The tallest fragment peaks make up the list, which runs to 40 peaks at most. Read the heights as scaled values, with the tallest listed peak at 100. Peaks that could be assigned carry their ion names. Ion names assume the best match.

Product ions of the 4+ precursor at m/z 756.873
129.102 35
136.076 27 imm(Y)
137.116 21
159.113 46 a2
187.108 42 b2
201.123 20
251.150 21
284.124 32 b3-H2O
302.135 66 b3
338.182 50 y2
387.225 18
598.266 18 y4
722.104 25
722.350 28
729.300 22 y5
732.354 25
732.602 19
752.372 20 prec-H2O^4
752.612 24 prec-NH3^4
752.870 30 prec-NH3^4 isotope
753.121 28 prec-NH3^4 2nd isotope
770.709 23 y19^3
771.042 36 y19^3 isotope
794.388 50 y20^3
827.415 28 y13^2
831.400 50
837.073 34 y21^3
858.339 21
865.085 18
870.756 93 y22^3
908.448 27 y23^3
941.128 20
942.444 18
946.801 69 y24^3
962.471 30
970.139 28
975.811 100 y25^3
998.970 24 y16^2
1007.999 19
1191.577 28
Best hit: VSDLTQAANKNNDALRQAKQEMMEYR
Confidence in the match: 99%
Formula: C124H206N40O44S2; Theoretical neutral mass: 3023.4553 Da; Share of listed intensity explained: 67%; Observed mass: 3023.463 Da

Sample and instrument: Organism of origin: Homo sapiens. Recorded for this sample: material: prostate tissue, FFPE radical prostatectomy; extract: whole cell protein extract, FASP digest; method: super-SILAC spike-in, SAX fractionation, Q Exactive. The enzyme used for digestion was trypsin. Fragmentation by HCD.